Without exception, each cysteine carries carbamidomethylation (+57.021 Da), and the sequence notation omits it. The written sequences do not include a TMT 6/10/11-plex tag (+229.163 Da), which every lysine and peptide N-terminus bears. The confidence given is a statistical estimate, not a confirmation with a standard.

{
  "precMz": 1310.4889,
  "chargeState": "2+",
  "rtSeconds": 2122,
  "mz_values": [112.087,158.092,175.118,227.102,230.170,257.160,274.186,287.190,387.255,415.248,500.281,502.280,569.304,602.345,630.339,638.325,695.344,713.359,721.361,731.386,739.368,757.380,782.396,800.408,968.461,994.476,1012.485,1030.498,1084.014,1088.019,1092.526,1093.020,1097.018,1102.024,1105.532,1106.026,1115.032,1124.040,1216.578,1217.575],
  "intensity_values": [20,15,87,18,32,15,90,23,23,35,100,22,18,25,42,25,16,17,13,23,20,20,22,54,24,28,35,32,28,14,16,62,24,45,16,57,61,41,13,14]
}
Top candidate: GQSQTS[Phospho]PDHRS[Phospho]DTS[Phospho]S[Phospho]PEVR
Estimated confidence: tentative, 40%
Also possible: GQSQTS[Phospho]PDHRSDT[Phospho]S[Phospho]S[Phospho]PEVR - speculative, 25%; GQSQTSPDHRS[Phospho]DT[Phospho]S[Phospho]S[Phospho]PEVR - speculative, 15%; GQSQTS[Phospho]PDHRS[Phospho]DT[Phospho]SS[Phospho]PEVR - speculative, 15%
The fragments leave the site open.
From protein: Serine/arginine repetitive matrix protein 2 (SRRM2, Q9UQ35)
Location: 1059-1077
Annotation, taking the likeliest candidate: imm R-17 (112.087), y1-17 (158.092), y1 (175.118), internal-PE (227.102), whole tag (230.170), y2-17 (257.160), y2 (274.186), b1 (287.190), a2 (387.255), b2 (415.248), y4 (500.281), b3 (502.280), y5-98 (569.304), a4 (602.345), b4 (630.339), b5 (731.386), b6-98 (800.408), b8-98 (1012.485)

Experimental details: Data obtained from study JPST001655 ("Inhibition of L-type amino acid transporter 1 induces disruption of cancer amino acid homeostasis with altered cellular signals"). Sample organism: Homo sapiens. For digestion, trypsin was used. MS used: Q Exactive.